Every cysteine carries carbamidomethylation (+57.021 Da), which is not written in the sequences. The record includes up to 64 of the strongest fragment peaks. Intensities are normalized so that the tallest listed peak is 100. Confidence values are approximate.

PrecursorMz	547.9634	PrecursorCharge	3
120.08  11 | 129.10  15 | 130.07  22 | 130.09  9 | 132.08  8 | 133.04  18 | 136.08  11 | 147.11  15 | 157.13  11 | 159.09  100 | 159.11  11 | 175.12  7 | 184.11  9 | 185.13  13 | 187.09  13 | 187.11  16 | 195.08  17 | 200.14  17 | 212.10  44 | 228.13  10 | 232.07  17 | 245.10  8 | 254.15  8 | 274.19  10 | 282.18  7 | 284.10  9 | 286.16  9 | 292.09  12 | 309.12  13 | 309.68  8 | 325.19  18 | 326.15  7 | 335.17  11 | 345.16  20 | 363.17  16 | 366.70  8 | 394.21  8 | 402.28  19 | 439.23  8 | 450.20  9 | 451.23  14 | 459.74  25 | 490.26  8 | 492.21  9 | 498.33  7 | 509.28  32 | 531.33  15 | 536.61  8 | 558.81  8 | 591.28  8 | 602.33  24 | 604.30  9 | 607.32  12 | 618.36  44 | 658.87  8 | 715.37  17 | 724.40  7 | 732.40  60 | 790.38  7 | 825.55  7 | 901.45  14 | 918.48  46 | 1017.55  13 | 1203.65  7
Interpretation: NPNISVVWNSEVRK (0.99)
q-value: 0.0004; Organism: Acetivibrio thermocellus; Measured neutral mass: 1640.868 Da; Residues the ladder does not order: N1-P2, V12-R13
Assigned peaks: 147.11 (y1), 402.28 (y3), 531.33 (y4), 618.36 (y5), 309.68 (y5²⁺), 732.40 (y6), 366.70 (y6²⁺), 918.48 (y7), 459.74 (y7²⁺), 1017.55 (y8), 509.28 (y8²⁺), 558.81 (y9²⁺), 1203.65 (y10), 602.33 (y10²⁺), 658.87 (y11²⁺), 212.10 (b2), 326.15 (b3), 439.23 (b4), 724.40 (b7), 129.10 (y1-H2O), 130.09 (y1-NH3), 715.37 (y6-NH3), 901.45 (y7-NH3), 451.23 (y7-NH3²⁺), 195.08 (b2-NH3), 309.12 (b3-NH3), 607.32 (b6-H2O), 184.11 (a2), 159.11 (int(SV-CO)), 187.11 (int(SV)), 200.14 (int(NI-CO)), 228.13 (int(NI)), 286.16 (int(VW)), 325.19 (int(PNI)), 159.09 (imm. W)

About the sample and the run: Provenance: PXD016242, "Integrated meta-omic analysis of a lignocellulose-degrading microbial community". The sample: organism: SEM1b microbial consortium (Ruminiclostridium thermocellum, Coprothermobacter proteolyticus, Methanothermobacter thermautotrophicus and others); material: cells from culture; medium: spruce cellulose medium; time: 38 h. Enzyme: trypsin. Run on Q Exactive, fragmented with HCD.